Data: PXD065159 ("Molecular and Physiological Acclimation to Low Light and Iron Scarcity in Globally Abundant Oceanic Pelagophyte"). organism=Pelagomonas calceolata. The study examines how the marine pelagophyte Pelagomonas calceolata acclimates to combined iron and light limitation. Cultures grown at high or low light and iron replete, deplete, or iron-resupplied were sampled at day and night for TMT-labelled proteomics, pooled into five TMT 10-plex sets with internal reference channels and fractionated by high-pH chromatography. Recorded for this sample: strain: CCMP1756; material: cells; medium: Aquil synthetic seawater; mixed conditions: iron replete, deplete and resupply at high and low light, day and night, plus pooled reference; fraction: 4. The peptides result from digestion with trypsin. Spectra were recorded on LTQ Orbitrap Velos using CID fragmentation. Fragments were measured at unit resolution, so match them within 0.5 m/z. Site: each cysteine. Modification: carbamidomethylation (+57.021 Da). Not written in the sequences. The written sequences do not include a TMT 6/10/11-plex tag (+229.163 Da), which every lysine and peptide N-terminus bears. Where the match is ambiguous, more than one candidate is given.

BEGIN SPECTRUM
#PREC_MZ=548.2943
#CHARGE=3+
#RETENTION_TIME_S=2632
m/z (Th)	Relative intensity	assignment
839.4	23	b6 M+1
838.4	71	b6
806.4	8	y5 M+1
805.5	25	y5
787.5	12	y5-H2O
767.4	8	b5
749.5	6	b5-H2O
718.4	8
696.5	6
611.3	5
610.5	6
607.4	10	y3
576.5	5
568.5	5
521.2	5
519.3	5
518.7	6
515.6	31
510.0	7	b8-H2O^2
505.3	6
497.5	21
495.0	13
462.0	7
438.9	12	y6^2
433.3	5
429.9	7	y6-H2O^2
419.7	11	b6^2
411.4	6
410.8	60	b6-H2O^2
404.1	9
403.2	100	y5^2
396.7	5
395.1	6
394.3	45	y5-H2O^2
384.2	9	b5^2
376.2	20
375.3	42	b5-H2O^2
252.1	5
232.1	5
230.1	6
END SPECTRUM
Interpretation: AFM[Oxidation]ATAPTACK
Assignment confidence: 90%
Mods: oxidation on M3
Formula: C66[13C]8H121N15[15N]2O20S2
Theoretical neutral mass: 1641.8624 Da
Mass error: -0.8 ppm
Explained intensity: 70%
Bonds covered: 3 of 10
Observed mass: 1641.861 Da